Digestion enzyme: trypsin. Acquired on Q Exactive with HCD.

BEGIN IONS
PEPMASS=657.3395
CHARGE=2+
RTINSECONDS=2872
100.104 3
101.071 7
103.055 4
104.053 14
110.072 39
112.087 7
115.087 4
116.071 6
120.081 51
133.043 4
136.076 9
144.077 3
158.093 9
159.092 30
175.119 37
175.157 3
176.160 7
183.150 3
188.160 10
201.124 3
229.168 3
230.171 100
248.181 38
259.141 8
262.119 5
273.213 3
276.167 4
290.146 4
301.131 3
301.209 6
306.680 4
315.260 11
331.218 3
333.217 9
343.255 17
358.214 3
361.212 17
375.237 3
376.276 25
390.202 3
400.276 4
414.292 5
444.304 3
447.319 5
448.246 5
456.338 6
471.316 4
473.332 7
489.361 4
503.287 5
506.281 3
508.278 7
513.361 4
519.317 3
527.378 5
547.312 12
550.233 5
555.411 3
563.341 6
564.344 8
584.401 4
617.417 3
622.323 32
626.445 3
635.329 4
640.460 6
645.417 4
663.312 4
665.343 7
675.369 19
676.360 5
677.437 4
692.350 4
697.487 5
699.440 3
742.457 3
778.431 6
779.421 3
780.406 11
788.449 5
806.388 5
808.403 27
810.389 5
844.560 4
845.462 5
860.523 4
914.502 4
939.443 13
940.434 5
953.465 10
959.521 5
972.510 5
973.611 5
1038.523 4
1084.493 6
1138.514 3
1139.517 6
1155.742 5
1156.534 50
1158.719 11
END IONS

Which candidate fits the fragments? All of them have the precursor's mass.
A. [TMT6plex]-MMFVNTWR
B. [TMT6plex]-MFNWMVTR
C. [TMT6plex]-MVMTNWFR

B - [TMT6plex]-MFNWMVTR. Matching b and y ions: 4 for A, 13 for B and 3 for C.

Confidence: very strong
Peak identities: 104.053: immonium M | 112.087: immonium R-NH3 | 120.081: immonium F | 158.093: y1-NH3 | 159.092: immonium W | 175.119: y1 | 230.171: intact tag | 259.141: y2-NH3 | 276.167: y2 | 333.217: a1 | 358.214: y3-NH3 | 361.212: b1 | 375.237: y3 | 506.281: y4 | 508.278: b2 | 622.323: b3 | 692.350: y5 | 780.406: a4 | 806.388: y6 | 808.403: b4 | 939.443: b5 | 953.465: y7 | 1038.523: b6